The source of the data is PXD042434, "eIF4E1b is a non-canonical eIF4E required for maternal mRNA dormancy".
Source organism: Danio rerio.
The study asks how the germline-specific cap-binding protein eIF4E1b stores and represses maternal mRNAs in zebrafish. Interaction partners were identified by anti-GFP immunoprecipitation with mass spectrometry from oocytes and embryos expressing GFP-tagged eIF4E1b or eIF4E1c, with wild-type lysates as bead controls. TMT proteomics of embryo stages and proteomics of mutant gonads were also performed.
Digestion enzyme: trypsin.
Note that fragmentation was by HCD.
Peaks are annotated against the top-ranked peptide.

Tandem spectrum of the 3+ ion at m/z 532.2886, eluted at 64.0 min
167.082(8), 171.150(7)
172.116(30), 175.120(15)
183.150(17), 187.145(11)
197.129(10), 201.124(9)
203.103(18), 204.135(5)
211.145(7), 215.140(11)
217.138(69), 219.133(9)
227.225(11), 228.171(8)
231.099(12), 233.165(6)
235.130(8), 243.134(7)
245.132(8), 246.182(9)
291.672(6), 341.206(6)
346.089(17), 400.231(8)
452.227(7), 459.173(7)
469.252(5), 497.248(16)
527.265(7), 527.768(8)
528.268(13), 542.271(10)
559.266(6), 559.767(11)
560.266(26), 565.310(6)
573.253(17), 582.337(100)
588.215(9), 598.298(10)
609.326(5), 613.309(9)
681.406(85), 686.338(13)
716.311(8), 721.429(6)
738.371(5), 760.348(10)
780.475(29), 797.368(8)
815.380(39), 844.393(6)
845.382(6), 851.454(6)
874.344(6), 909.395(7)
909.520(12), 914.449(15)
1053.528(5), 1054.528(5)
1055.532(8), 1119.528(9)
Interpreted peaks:
167.082  internal-S(-18.01)P
175.120  y1
211.145  b2-NH3
215.140  internal-LE-CO
228.171  b2
235.130  y4++
243.134  internal-LE
291.672  y5++
341.206  y6++
346.089  internal-DDD
400.231  y3
452.227  y4-NH3
459.173  internal-DDDL
469.252  y4
565.310  y5-NH3
573.253  b5
582.337  y5
681.406  y6
686.338  b6
780.475  y7
797.368  b7-H2O
815.380  b7
909.520  y8
914.449  b8
Candidate: VKDDDLEVVLS(-18.01)PQR
Probability: 90%
Modifications: dehydration on S11
Molecular formula: C69H115N19O24
Theoretical neutral mass: 1593.8362 Da
Cleavages seen: 9 of 13
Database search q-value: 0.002
From protein: Eukaryotic translation initiation factor 4E transporter isoform X1 (eif4enif1, A0AC58JRD3)
Residues: 100-113
Observed mass: 1593.844 Da
Residues whose order the peaks leave open: V1-K2, P12-Q13